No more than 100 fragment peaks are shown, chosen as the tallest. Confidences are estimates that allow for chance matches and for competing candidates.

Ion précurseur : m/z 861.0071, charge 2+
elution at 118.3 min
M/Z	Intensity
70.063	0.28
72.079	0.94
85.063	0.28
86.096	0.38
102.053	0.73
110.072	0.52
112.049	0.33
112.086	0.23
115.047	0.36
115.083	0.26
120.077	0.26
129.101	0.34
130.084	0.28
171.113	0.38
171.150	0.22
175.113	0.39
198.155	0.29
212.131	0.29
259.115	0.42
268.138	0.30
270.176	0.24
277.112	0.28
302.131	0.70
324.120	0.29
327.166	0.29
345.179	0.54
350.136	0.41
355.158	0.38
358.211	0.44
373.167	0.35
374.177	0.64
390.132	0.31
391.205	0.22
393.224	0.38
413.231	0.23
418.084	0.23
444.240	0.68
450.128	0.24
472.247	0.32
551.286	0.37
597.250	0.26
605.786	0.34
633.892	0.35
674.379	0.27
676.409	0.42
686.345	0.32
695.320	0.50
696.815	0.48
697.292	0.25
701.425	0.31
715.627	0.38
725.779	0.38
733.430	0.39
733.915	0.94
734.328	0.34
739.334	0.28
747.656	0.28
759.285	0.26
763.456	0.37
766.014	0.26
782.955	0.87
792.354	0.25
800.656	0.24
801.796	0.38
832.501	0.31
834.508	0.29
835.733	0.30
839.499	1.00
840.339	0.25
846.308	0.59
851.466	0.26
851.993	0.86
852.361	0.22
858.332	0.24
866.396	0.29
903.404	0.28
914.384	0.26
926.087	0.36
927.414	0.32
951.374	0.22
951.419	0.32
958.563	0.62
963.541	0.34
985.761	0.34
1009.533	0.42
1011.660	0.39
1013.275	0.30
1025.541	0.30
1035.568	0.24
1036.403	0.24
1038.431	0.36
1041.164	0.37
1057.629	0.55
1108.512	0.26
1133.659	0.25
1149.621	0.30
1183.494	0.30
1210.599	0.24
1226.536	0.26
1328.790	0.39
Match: [Carbamyl]-IVHGTLVSGLISAALAR (confidence 0.65)
Peak annotations: {"imm(V)": 72.079, "imm(L/I)": 86.096, "imm(H)": 110.072, "imm(R-NH3)": 112.086, "a(1)": 129.101, "b(3)": 393.224, "b(5)": 551.286, "y(7)": 701.425, "y(15)(2+)": 733.430, "b(7)": 763.456, "y(16)(2+)": 782.955, "prec-H2O(2+)": 851.993, "y(10)": 958.563, "y(11)": 1057.629, "b(11)": 1133.659, "y(14)": 1328.790}

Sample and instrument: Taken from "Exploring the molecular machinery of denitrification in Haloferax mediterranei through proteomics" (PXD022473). Species: Haloferax mediterranei ATCC 33500. The study characterises the membrane proteome of the haloarchaeon Haloferax mediterranei grown anaerobically with nitrate (denitrifying conditions). Membranes were solubilised with Triton X-100 into micelles, which were enriched for denitrification enzymes by two anion-exchange chromatography steps, and the crude extract and eluates were analysed by LC-MS/MS. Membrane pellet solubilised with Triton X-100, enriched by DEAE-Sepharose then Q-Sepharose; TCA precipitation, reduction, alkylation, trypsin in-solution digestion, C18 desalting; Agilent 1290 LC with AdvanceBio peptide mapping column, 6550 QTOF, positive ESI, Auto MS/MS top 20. Recorded for this sample: strain: R-4 (ATCC 33500); material: membrane fraction (detergent micelles); genotype: wild type; treatment: anaerobic with 50 mM nitrate (denitrifying); time: 6 days anaerobic incubation; medium: 20% salt water with 0.5% yeast extract; extract: Triton X-100 solubilised membrane proteins; method: reversed-phase peptide LC, positive ESI QTOF, Auto MS/MS. Digestion was done with trypsin. Fragmented by CID.